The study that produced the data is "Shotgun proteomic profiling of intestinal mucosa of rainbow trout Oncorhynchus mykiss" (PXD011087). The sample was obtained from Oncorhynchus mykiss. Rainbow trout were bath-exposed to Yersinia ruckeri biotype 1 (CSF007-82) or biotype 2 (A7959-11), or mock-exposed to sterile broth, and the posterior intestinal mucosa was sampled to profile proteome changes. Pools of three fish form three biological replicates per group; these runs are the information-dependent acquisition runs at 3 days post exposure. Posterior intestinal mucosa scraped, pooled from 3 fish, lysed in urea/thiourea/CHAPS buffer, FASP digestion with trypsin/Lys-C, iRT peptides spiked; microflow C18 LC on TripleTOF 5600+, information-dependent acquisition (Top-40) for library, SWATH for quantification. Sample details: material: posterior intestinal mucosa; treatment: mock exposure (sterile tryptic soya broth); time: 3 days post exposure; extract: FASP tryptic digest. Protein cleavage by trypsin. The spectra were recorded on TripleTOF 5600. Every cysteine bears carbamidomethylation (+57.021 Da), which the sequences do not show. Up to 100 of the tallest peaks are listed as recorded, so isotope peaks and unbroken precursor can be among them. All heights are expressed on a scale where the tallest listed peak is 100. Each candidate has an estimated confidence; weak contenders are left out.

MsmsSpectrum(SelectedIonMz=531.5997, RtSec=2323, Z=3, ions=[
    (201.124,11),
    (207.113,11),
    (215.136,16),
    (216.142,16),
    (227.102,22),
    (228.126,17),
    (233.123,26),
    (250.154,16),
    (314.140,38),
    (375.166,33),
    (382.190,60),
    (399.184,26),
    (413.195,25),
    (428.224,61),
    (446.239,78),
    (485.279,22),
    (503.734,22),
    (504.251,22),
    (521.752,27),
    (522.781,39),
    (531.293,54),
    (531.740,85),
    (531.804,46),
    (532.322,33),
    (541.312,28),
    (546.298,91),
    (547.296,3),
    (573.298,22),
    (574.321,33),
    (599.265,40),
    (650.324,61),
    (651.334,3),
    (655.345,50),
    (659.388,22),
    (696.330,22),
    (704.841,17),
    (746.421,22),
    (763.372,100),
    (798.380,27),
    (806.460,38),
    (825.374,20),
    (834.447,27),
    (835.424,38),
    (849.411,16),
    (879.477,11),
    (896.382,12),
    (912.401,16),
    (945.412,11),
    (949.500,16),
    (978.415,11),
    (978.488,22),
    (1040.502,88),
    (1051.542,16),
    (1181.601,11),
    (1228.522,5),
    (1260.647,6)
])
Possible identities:
1. SPEVEGPELNISHGK (0.99)
Modifications: none
Elemental formula: C68H109N19O25
Calculated mass: 1591.7842 Da
Mass error: -4.3 ppm
Explained intensity: 19%
Bond coverage: 10 of 14
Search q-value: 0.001
Labelled peaks:
b3 314.140
b4 413.195
y4 428.224
y5 541.312
b6 599.265
y6 655.345
b7 696.330
y13(2+) 704.841
b8 825.374
y8-H2O 879.477
y10 1051.542